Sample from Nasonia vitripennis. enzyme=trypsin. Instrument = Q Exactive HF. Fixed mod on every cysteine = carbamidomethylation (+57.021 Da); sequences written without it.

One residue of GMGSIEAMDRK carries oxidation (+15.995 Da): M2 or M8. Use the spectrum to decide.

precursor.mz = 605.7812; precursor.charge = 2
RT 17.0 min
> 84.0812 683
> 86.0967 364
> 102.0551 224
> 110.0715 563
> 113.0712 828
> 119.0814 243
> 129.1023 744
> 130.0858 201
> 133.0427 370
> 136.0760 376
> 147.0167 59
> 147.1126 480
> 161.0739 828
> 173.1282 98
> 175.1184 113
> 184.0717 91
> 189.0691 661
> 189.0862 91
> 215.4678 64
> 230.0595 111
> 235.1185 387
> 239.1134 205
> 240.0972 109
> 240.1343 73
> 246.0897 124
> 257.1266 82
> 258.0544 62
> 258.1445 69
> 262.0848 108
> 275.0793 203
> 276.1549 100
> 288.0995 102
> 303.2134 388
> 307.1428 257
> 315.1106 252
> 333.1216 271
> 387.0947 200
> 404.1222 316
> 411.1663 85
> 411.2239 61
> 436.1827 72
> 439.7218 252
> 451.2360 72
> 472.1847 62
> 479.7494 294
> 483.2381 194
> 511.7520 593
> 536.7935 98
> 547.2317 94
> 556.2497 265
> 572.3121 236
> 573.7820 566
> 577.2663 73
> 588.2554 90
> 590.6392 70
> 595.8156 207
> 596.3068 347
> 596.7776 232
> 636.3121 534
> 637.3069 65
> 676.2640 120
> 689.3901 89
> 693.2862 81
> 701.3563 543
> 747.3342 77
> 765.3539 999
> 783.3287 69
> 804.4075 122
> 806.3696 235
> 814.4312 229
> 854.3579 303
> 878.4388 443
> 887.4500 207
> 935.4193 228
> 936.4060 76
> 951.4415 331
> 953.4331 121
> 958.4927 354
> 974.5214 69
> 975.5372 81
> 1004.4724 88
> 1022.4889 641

With the modification on M8 there is a fit to b2 at 189.0691, y6 at 765.3539 and y9 at 1022.4889; with it on M2 there is not. Site = M8; peptide = GMGSIEAM(ox)DRK.

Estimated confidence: 99%
Labelled peaks: 84.0812 is immonium K-NH3; 86.0967 is immonium L/I; 102.0551 is immonium E; 129.1023 is y1-H2O; 130.0858 is y1-NH3; 147.1126 is y1; 161.0739 is a2; 189.0691 is b2; 240.1343 is int GSI-H2O; 246.0897 is b3; 258.1445 is int GSI; 303.2134 is y2; 315.1106 is b4-H2O; 333.1216 is b4; 439.7218 is y7++; 451.2360 is y8-CH4SO++; 479.7494 is y9-CH4SO++; 483.2381 is y8++; 511.7520 is y9++; 572.3121 is y5-CH4SO; 573.7820 is parent-CH4SO++; 577.2663 is y10++; 596.7776 is parent-H2O++; 636.3121 is y5; 701.3563 is y6-CH4SO; 765.3539 is y6; 878.4388 is y7; 958.4927 is y9-CH4SO; 1004.4724 is y9-H2O; 1022.4889 is y9
Likely interfering peptide: CNELQEECK [z=2] - 275.0793 is b2; 307.1428 is y2; 404.1222 is b3; 436.1827 is y3; 693.2862 is y5; 806.3696 is y6